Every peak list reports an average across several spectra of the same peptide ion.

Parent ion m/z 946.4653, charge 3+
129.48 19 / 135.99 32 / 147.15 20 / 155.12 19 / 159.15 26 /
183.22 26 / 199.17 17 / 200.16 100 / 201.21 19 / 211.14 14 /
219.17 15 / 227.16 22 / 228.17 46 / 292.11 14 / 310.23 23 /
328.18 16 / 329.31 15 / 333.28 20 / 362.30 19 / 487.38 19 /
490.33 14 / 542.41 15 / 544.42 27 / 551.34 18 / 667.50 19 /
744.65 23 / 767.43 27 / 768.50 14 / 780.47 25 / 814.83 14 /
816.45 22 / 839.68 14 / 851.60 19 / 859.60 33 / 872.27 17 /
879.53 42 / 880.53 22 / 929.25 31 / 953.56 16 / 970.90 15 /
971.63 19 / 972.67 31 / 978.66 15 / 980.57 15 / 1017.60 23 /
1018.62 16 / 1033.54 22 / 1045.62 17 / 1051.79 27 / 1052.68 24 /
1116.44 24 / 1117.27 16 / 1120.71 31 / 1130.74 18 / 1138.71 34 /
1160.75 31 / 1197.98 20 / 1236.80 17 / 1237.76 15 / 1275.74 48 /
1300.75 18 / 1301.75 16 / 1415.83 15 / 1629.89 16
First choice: NLTDYGAFVDLGGVDGLLHITDM(+15.99)AWK
Chance of being right: 98%
Formula: C128H193N31O40S
Calculated mass: 2836.3742 Da
Backbone bonds with an ion: 14 of 25
Ion assignments: immonium Y = 135.99 | y1 = 147.15 | immonium W = 159.15 | a2 = 200.16 | b2-NH3 = 211.14 | b2 = 228.17 | y2 = 333.28 | y4 = 551.34 | y21³⁺ = 744.65 | y6 = 767.43 | y6 isotope = 768.50 | y15²⁺ = 814.83 | y17²⁺ = 929.25 | a9 = 953.56 | y18²⁺ = 978.66 | y8 = 1017.60 | y8 isotope = 1018.62 | y21²⁺ = 1116.44 | y9 = 1130.74 | y22²⁺ = 1197.98 | y11 = 1300.75 | y11 isotope = 1301.75 | y12 = 1415.83

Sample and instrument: The sample originates from Zea mays. Fragmentation technique: HCD. Fragment tolerance: 0.5 m/z.